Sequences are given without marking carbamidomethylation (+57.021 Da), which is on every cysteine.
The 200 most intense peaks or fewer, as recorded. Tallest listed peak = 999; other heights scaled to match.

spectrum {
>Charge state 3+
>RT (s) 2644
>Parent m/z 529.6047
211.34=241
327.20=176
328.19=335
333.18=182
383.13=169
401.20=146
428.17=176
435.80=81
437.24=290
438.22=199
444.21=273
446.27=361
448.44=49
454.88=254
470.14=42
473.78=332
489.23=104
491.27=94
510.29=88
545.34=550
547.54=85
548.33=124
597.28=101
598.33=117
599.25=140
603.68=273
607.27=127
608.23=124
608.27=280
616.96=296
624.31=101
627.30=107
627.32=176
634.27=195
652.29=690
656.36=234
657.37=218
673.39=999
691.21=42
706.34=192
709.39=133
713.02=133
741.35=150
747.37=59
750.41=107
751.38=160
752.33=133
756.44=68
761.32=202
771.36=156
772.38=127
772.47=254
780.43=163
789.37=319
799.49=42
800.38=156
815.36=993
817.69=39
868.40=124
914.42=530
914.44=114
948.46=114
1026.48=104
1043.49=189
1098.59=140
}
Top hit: SGDKTYYVQVIDAK (firm)
Formula: C71H111N17O24
Theoretical neutral mass: 1585.7988 Da
Precursor error: -4.1 ppm
Bond coverage: 7 of 13
Observed mass: 1585.792 Da
Stretches of unproven order: S1-T5, D12-K14
Assignments: 333.18 y3, 446.27 y4, 545.34 y5, 673.39 y6, 772.47 y7, 1098.59 y9, 489.23 b5, 652.29 b6, 815.36 b7, 914.42 b8, 656.36 y6-NH3, 328.19 y6-H2O^2, 634.27 b6-H2O

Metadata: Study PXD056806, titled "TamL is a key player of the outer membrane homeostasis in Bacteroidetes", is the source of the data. The sample analysed here came from Flavobacterium johnsoniae. Experimental condition: medium: CYE medium. The digesting enzyme was trypsin. Measured on timsTOF Pro.